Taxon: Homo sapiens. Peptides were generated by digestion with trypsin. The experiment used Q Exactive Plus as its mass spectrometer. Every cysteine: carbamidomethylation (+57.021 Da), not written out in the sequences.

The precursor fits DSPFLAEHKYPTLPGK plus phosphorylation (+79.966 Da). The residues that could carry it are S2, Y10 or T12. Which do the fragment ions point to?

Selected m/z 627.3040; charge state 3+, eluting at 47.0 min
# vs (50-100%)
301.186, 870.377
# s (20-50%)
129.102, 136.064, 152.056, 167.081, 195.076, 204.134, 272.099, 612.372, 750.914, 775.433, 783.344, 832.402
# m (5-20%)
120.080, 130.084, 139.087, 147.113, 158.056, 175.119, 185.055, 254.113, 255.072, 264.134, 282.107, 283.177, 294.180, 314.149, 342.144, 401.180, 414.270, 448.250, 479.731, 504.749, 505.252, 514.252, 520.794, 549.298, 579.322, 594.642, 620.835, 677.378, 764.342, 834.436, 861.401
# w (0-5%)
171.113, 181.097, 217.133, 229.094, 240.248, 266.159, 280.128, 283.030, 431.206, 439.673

S2 accounts for y12 2+ at 677.378, y13 2+ at 750.914 and y7 at 775.433, which Y10 cannot do. Fits S2, not T12: y6 at 612.372, y13 2+ at 750.914 and y7 at 775.433. The modification lies on S2, hence DS(ph)PFLAEHKYPTLPGK.

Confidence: 0.99
Fragment matches:
m/z 120.080: F immonium
m/z 129.102: y1-H2O
m/z 130.084: y1-NH3
m/z 147.113: y1
m/z 185.055: b2-H3PO4
m/z 204.134: y2
m/z 282.107: b3-H3PO4
m/z 283.030: b2
m/z 283.177: y3-H2O
m/z 301.186: y3
m/z 414.270: y4
m/z 520.794: y9 2+
m/z 594.642: prec-H3PO4 3+
m/z 612.372: y6
m/z 620.835: y11 2+
m/z 677.378: y12 2+
m/z 750.914: y13 2+
m/z 775.433: y7